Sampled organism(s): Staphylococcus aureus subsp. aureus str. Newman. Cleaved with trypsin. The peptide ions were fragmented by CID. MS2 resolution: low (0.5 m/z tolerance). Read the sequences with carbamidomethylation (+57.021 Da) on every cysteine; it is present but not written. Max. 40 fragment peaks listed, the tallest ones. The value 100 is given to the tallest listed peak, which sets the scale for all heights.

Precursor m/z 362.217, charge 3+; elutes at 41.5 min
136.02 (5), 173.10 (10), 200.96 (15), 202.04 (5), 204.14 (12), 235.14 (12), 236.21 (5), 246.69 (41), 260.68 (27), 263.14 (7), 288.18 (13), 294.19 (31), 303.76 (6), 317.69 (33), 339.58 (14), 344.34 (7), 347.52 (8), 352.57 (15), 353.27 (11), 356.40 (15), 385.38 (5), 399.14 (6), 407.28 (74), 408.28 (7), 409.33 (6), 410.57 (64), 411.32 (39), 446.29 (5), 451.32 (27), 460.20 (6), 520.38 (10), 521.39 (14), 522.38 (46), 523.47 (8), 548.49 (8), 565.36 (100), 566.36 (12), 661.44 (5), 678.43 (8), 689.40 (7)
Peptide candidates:
- RHLLNYLR: 0.99
Monoisotopic mass: 1083.6301 Da; Explained intensity: 52%; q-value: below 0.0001; Protein: Small ribosomal subunit protein uS15 (rpsO, A6QGH2); Taxon: Staphylococcus aureus; Residues the ladder does not order: R1-H2, L7-R8
Matched peaks: 136.02: imm. Y; 204.14: b3^2; 260.68: b4^2; 288.18: y2; 294.19: b2; 317.69: b5^2; 339.58: y5^2; 356.40: parent-H2O^3; 407.28: b3; 408.28: b3+i; 451.32: y3; 520.38: b4; 565.36: y4; 566.36: y4+i; 661.44: y5-NH3; 678.43: y5